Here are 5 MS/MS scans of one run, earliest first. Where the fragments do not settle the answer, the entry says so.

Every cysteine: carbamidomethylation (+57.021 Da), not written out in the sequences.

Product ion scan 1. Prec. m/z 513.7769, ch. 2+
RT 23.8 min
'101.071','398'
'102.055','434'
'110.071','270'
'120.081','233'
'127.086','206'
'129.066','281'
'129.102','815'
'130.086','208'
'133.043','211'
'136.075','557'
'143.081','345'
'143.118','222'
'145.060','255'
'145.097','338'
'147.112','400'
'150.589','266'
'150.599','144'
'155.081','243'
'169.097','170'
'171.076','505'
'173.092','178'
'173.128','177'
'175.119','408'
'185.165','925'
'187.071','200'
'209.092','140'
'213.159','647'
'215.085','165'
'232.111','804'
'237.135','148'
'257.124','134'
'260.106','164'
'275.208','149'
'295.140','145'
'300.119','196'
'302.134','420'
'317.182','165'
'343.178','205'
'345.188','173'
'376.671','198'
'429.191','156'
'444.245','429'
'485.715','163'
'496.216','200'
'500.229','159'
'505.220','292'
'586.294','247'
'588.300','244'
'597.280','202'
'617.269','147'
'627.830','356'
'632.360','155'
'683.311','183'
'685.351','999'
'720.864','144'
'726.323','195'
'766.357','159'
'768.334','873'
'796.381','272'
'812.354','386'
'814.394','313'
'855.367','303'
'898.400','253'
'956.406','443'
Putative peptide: LVEPGSPAEK
Confidence: high
Other contenders: none close
Peak assignments: 147.112 is y1, 444.245 is y4, 588.300 is y6, 685.351 is y7, 343.178 is y7^2+, 814.394 is y8, 213.159 is b2, 129.102 is y1-18, 130.086 is y1-17, 796.381 is y8-18, 185.165 is a2, 102.055 is imm(E)

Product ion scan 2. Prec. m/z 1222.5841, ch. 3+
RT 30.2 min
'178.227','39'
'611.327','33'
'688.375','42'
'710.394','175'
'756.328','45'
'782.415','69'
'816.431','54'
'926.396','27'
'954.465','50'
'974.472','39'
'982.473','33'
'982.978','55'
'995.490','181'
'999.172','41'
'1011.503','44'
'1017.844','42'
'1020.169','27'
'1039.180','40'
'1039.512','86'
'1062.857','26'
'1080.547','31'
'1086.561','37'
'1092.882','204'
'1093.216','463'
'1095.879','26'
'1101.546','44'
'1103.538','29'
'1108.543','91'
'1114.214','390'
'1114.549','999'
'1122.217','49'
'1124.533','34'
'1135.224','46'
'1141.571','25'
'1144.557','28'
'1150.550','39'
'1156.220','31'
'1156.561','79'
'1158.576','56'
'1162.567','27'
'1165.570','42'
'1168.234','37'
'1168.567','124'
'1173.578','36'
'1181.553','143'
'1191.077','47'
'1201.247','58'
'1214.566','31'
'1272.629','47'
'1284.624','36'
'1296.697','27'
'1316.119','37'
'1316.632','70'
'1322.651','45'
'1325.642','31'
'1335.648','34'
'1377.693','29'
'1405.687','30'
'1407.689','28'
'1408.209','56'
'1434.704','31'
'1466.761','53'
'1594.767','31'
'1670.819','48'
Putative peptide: not identified

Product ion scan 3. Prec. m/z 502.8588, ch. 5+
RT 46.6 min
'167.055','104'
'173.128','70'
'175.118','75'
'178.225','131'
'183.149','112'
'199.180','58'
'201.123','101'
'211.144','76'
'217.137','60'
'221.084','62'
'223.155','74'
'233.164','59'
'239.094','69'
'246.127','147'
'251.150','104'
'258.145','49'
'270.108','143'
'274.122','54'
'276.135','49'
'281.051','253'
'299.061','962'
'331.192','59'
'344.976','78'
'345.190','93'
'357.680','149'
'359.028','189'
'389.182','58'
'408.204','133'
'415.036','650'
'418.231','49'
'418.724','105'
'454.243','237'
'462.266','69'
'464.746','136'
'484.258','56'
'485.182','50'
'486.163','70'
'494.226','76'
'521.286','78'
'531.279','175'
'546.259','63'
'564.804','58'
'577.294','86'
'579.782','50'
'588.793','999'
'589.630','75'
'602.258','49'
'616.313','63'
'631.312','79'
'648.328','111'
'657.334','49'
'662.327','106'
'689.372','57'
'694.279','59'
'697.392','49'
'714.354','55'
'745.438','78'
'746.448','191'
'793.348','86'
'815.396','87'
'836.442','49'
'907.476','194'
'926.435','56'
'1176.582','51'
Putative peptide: KMLEEIM[+15.9949]KYEASILTHDSSIR
Confidence: high
Other contenders: KM[+15.9949]LEEIMKYEASILTHDSSIR (very low)
Peak assignments for the first candidate: 175.118 is y1, 462.266 is y4, 577.294 is y5, 714.354 is y6, 357.680 is y6^2+, 815.396 is y7, 408.204 is y7^2+, 464.746 is y8^2+, 521.286 is y9^2+, 564.804 is y10^2+, 589.630 is y15^3+, 631.312 is b5, 484.258 is b4-18

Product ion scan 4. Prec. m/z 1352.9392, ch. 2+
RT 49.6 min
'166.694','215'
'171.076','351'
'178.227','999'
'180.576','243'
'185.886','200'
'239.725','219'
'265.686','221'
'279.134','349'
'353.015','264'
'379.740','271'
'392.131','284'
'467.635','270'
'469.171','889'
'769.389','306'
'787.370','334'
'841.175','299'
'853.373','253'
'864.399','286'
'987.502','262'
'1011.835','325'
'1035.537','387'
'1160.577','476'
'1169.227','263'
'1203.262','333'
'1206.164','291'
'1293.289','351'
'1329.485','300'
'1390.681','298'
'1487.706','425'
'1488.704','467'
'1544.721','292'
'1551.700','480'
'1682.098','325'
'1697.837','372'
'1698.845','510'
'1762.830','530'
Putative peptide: unassigned

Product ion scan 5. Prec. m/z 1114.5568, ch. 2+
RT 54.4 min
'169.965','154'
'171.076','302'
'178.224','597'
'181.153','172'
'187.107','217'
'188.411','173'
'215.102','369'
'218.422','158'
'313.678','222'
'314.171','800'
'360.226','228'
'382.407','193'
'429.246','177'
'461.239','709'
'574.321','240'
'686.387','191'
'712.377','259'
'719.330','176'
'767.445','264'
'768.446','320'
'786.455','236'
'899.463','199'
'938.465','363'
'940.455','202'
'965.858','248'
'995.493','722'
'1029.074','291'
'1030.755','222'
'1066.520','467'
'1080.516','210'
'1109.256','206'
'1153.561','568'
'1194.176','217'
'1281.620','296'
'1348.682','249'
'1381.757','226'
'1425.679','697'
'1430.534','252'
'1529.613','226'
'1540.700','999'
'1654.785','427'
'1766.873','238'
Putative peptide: no confident match
Several fragments fit a peptide of similar m/z: DVVFLIDGSQSAGPEFQYVR (2+, m/z 1114.06): 215.102 is b2, 314.171 is b3, 461.239 is b4, 574.321 is b5, 712.377 is y5, 995.493 is y8, 1153.561 is y10, 1281.620 is y11, 1425.679 is y13, 1540.700 is y14, 1766.873 is y16

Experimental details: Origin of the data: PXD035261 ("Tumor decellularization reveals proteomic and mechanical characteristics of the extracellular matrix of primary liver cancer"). The specimen is from Homo sapiens. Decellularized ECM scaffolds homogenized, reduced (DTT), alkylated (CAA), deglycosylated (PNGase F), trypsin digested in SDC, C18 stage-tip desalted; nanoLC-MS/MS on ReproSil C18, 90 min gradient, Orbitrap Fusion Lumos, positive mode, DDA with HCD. The protein sample was treated with trypsin for digestion. Instrument and fragmentation method: Orbitrap Fusion Lumos, HCD.